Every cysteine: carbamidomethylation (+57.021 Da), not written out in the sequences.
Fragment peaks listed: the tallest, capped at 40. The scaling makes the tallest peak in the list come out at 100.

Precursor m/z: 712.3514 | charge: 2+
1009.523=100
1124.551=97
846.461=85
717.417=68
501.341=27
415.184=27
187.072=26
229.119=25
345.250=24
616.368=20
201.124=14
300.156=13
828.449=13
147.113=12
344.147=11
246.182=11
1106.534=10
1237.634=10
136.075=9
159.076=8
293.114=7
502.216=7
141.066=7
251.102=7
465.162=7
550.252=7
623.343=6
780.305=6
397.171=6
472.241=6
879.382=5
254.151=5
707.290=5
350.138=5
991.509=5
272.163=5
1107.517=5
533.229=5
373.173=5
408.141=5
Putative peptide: ADLDYETDGVVVK 99%
Modified residues: none
Precursor mass error: +0.3 ppm
Species: Ferrimicrobium acidiphilum
Precursor neutral mass: 1422.688 Da
What each peak is: 147.113 [y(1)], 246.182 [y(2)], 345.250 [y(3)], 501.341 [y(5)], 616.368 [y(6)], 717.417 [y(7)], 846.461 [y(8)], 1009.523 [y(9)], 1124.551 [y(10)], 1237.634 [y(11)], 187.072 [b(2)], 300.156 [b(3)], 415.184 [b(4)], 707.290 [b(6)], 828.449 [y(8)-H2O], 991.509 [y(9)-H2O], 1106.534 [y(10)-H2O], 1107.517 [y(10)-NH3], 397.171 [b(4)-H2O], 159.076 [a(2)], 272.163 [a(3)], 201.124 [int. DL-CO], 229.119 [int. DL], 293.114 [int. YE], 344.147 [int. DLD], 373.173 [int. TDGV], 408.141 [int. DYE], 136.075 [imm(Y)]

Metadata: The sample analysed here came from Ferrimicrobium acidiphilum DSM 19497. Sample conditions: strain: DSM 19497; material: cells. Proteins were subjected to digestion with trypsin. Instrument: Orbitrap Fusion, HCD.